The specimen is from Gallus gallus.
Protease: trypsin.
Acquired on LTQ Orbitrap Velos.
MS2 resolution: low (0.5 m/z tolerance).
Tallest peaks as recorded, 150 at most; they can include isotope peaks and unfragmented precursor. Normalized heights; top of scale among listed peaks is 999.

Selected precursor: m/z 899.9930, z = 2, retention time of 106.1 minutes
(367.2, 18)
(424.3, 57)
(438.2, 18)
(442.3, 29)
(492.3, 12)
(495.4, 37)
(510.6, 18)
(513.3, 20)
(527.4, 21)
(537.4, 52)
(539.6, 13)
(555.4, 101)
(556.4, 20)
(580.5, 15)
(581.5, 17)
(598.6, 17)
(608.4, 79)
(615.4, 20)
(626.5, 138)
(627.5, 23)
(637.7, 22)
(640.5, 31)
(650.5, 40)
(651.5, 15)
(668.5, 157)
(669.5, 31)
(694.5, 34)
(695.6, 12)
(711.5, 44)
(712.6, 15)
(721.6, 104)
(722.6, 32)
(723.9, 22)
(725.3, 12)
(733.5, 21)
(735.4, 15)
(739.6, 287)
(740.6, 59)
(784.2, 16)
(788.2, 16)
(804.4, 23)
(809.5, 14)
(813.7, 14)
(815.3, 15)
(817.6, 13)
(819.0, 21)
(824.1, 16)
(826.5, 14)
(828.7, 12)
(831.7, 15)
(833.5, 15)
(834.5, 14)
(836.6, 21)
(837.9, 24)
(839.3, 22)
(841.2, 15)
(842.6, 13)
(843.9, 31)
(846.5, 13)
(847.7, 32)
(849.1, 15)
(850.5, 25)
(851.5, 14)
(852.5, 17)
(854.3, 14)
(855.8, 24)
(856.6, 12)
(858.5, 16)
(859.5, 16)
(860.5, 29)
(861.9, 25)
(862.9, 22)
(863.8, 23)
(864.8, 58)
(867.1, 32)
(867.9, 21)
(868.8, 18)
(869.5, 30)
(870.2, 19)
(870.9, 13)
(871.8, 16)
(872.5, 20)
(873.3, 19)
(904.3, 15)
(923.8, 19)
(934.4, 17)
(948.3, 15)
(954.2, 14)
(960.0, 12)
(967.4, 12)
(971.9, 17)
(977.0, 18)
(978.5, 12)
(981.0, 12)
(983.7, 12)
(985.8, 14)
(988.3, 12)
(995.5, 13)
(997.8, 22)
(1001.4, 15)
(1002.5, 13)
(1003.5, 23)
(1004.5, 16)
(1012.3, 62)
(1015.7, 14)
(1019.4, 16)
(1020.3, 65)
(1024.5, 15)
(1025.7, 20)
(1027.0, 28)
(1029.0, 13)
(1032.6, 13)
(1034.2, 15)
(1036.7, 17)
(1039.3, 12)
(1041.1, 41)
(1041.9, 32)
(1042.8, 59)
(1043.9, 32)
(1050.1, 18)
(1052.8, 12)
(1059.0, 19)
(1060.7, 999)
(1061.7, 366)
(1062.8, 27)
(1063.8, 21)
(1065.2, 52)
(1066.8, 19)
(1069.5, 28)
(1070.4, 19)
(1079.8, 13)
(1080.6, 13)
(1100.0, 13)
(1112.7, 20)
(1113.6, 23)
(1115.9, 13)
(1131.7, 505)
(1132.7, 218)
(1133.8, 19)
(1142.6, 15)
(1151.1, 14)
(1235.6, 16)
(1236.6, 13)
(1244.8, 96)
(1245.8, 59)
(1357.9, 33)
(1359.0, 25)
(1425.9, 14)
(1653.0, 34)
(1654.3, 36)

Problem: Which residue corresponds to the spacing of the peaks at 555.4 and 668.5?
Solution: Gap of 113.1 observed, consistent with residue mass 113.1 for leucine or isoleucine (L/I).

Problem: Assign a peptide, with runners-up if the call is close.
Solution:
#1 GIISALLAPTETEENIK, 0.99

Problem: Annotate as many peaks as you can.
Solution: 733.5 [y6]; 1060.7 [y9]; 1131.7 [y10]; 1244.8 [y11]; 1357.9 [y12]; 442.3 [b5]; 555.4 [b6]; 668.5 [b7]; 739.6 [b8]; 836.6 [b9]; 1653.0 [b16]; 615.4 [y5-17]; 537.4 [b6-18]; 650.5 [b7-18]; 721.6 [b8-18]; 527.4 [a6]; 640.5 [a7]; 556.4 [b6 M+1]; 651.5 [b7-18 M+1]; 669.5 [b7 M+1]; 722.6 [b8-18 M+1]; 740.6 [b8 M+1]; 1061.7 [y9 M+1]; 1132.7 [y10 M+1]; 1245.8 [y11 M+1]; 1359.0 [y12 M+1]